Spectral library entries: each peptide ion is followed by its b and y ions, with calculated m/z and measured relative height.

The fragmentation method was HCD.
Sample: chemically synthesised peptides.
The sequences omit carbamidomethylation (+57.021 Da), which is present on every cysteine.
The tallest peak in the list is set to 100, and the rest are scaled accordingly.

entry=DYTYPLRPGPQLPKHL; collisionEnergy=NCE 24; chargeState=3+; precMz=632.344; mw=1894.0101
132.102 (3) <y1>
269.161 (7) <y2>
279.098 (16) <b2>
380.145 (18) <b3>
493.793 (1) <y9(2+)>
494.309 (3) <y4>
543.209 (1) <b4>
571.843 (1) <y10(2+)>
628.385 (3) <y11(2+)>
676.912 (100) <y12(2+)>
758.443 (37) <y13(2+)>
808.967 (42) <y14(2+)>
882.465 (2) <b15(2+)>
986.578 (1) <y9>

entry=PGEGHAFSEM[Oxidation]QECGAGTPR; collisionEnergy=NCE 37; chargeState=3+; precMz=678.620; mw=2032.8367
155.081 (8) <b2>
175.119 (10) <y1>
239.606 (8) <b5(2+)>
272.172 (28) <y2>
275.124 (8) <b6(2+)>
284.124 (7) <b3>
341.146 (7) <b4>
348.659 (6) <b7(2+)>
359.669 (5) <y7(2+)>
373.219 (6) <y3>
392.175 (5) <b8(2+)>
430.241 (35) <y4>
456.696 (18) <b9(2+)>
478.204 (24) <b5>
501.278 (22) <y5>
530.214 (16) <b10(2+)>
549.242 (36) <b6>
558.299 (76) <y6>
594.243 (2) <b11(2+)>
658.764 (3) <b12(2+)>
696.310 (26) <b7>
718.330 (100) <y7>
783.342 (10) <b8>
847.373 (51) <y8>
912.385 (27) <b9>
940.389 (9) <y17(2+)>
975.431 (19) <y9>
1059.420 (13) <b10>
1187.479 (2) <b11>

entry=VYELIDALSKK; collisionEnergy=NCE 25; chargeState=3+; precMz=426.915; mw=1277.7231
147.113 (5) <y1>
238.166 (3) <y4(2+)>
263.139 (25) <b2>
273.684 (10) <y5(2+)>
275.208 (4) <y2>
331.198 (6) <y6(2+)>
362.240 (19) <y3>
387.740 (12) <y7(2+)>
392.182 (17) <b3>
444.282 (26) <y8(2+)>
475.324 (14) <y4>
505.266 (11) <b4>
508.803 (67) <y9(2+)>
546.361 (21) <y5>
590.335 (100) <y10(2+)>
618.350 (2) <b5>
661.388 (58) <y6>
733.377 (3) <b6>
774.472 (40) <y7>
887.556 (28) <y8>
1016.599 (4) <y9>